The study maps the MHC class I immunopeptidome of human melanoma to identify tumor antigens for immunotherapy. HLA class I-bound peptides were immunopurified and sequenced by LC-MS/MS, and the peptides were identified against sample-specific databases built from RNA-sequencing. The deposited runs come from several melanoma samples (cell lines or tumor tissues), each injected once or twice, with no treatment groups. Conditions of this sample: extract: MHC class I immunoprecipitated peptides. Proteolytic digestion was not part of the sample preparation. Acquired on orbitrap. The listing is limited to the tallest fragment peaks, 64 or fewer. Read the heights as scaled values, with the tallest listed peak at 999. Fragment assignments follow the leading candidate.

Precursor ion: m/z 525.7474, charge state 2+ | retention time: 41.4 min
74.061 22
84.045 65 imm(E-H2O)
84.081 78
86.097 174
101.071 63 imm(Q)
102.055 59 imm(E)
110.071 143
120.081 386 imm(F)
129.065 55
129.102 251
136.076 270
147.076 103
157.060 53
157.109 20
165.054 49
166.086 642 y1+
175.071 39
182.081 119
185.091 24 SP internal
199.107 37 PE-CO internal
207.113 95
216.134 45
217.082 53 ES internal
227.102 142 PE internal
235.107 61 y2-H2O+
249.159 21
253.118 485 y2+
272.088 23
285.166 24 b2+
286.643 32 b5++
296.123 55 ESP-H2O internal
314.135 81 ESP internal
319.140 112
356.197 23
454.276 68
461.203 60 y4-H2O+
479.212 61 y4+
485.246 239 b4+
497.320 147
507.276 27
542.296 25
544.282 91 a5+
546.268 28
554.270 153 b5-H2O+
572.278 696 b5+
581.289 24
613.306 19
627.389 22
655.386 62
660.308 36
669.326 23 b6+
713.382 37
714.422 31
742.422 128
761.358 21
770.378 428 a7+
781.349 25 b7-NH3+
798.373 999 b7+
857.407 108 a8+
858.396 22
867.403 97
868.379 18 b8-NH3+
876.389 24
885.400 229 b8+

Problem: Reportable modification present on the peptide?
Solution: No, there is none to report.

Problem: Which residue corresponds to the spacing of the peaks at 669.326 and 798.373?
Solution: gap=129.047; residue=glutamate (E); residue mass=129.043

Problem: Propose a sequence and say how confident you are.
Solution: RQAESPESF
Reliability: secure

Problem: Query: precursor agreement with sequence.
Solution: Error +2.3 ppm vs. calculated m/z 525.7462.

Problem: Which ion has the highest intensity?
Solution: The signal at m/z 798.373 is annotated b7+: the first 7 residues (RQAESPE), charge 1+.

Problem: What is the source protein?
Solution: Diacylglycerol kinase theta (DGKQ, P52824), residues 436 to 444.